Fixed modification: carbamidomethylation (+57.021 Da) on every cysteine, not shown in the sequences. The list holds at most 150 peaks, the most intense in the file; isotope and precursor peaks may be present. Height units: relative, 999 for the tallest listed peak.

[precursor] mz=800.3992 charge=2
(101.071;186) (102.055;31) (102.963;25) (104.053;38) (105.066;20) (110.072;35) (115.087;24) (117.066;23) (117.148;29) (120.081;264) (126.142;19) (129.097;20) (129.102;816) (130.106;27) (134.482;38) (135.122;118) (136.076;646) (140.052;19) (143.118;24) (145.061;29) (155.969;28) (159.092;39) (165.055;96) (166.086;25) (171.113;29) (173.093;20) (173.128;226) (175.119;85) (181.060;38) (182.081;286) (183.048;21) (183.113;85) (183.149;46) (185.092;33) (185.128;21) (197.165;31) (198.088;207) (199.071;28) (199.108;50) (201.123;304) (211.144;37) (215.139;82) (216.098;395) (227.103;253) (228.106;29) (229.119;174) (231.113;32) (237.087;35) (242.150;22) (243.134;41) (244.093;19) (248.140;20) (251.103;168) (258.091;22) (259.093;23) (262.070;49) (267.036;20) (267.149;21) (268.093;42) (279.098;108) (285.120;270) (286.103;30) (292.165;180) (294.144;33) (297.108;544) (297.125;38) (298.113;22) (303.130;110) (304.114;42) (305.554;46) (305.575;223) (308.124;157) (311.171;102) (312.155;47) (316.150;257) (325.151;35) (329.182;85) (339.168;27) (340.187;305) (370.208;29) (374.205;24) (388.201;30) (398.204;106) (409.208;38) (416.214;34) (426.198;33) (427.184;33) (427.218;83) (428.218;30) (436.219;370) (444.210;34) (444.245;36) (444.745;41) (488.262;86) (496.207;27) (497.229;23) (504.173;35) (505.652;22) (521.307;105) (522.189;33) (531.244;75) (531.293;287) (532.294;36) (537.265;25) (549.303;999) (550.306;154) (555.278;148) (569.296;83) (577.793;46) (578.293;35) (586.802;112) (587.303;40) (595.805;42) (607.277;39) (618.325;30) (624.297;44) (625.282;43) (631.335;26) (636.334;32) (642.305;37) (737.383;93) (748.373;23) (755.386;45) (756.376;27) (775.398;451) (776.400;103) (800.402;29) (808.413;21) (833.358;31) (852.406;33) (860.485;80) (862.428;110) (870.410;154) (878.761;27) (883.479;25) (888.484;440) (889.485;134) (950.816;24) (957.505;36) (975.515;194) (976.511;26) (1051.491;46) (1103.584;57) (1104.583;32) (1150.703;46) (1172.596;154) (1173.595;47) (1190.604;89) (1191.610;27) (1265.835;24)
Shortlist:
1. SGYKIPELSQSLDY 0.99
Modified residues: none; Molecular formula: C72H110N16O25; Calculated mass: 1598.7828 Da; Share of listed intensity explained: 68%; Backbone bonds with an ion: 11 of 13; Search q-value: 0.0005; Termini: one end was not made by the enzyme
Ions assigned: 101.07 -> immonium Q | 102.06 -> immonium E | 117.07 -> a2 | 136.08 -> immonium Y | 145.06 -> b2 | 173.13 -> internal-LS-CO | 182.08 -> y1 | 183.11 -> internal-LS-H2O | 183.15 -> internal-IP-CO | 198.09 -> internal-SQ-H2O | 199.11 -> internal-PE-CO | 201.12 -> internal-LS | 211.14 -> internal-IP | 215.14 -> internal-EL-CO | 216.10 -> internal-SQ | 227.10 -> internal-PE | 228.11 -> internal-PE 13C | 229.12 -> internal-LD | 243.13 -> internal-EL | 279.10 -> y2-H2O | 285.12 -> internal-SQS-H2O | 292.17 -> internal-YK | 297.11 -> y2 | 298.11 -> y2 13C | 303.13 -> internal-SQS | 308.12 -> b3 | 311.17 -> internal-LSQ-H2O | 316.15 -> internal-SLD | 329.18 -> internal-LSQ | 340.19 -> internal-IPE | 388.20 -> b7++ | 416.21 -> internal-LSQS | 427.22 -> internal-PELS | 428.22 -> internal-PELS 13C | 436.22 -> b4 | 444.21 -> internal-QSLD | 444.75 -> b8++ | 488.26 -> b9++ | 497.23 -> y4 | 521.31 -> a5 | 531.29 -> b5-H2O | 532.29 -> b5-H2O 13C | 549.30 -> b5 | 550.31 -> b5 13C | 555.28 -> internal-PELSQ | 586.80 -> b11-H2O++ | 587.30 -> b11-H2O++ 13C | 595.81 -> b11++ | 607.28 -> y5-H2O | 625.28 -> y5 | 642.31 -> internal-PELSQS | 748.37 -> y13-NH3++ | 775.40 -> b7 | 776.40 -> b7 13C | 800.40 -> precursor++ | 860.49 -> a8 | 888.48 -> b8 | 889.49 -> b8 13C | 957.51 -> b9-H2O | 975.52 -> b9 | 976.51 -> b9 13C | 1051.49 -> y9 | 1172.60 -> b11-H2O | 1173.60 -> b11-H2O 13C | 1190.60 -> b11 | 1191.61 -> b11 13C

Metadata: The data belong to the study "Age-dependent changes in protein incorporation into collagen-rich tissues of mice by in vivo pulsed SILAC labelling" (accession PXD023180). The sample originates from Mus musculus. The sample: treatment: pulsed SILAC heavy lysine diet. Digested with trypsin. Fragmentation technique: HCD.